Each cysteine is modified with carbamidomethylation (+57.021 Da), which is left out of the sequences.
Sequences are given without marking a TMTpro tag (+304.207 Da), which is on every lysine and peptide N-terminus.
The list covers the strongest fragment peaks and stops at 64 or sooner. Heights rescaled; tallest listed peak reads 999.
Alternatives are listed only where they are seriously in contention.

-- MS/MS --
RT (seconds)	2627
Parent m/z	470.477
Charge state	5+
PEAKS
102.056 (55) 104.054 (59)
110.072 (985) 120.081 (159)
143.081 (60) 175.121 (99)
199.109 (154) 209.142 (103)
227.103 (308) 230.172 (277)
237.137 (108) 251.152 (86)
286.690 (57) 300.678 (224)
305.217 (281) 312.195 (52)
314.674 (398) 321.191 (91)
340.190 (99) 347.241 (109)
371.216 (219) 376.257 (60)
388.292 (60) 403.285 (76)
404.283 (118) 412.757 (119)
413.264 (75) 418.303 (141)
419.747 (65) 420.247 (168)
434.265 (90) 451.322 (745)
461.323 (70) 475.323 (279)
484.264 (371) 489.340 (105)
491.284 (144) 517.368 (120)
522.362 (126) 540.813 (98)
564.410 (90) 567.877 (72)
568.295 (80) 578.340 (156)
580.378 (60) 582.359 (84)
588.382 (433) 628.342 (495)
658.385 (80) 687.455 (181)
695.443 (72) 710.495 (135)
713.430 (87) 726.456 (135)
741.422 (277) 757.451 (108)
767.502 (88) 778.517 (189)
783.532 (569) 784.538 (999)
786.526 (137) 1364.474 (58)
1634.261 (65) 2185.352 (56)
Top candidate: EGHLPEILSMIHVHK
How sure: 0.99
Alternatives: none
Modifications: only the fixed ones | Elemental formula: C94[13C]14H176N24[15N]4O27S | Calculated mass: 2347.3332 Da | Intensity explained: 52% | From protein: Cystine/glutamate transporter (Slc7a11, Q9WTR6) | Residues: 348-362 | Neutral mass: 2347.349 Da
Explained peaks: 451.322 = y1 | 588.382 = y2 | 687.455 = y3 | 412.757 = y4++ | 578.340 = y7++ | 434.265 = b1 | 491.284 = b2 | 628.342 = b3 | 314.674 = b3++ | 741.422 = b4 | 371.216 = b4++ | 419.747 = b5++ | 484.264 = b6++ | 540.813 = b7++ | 713.430 = a4 | 199.109 = int PE-CO | 209.142 = int HV-CO | 227.103 = int PE | 237.137 = int HV | 251.152 = int HL | 340.190 = int LPE | 102.056 = imm E | 104.054 = imm M | 110.072 = imm H | 305.217 = tag ion

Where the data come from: The specimen is from Mus musculus. The sample: material: medial prefrontal cortex. Digestion was done with trypsin. Data were collected on Orbitrap Fusion Lumos.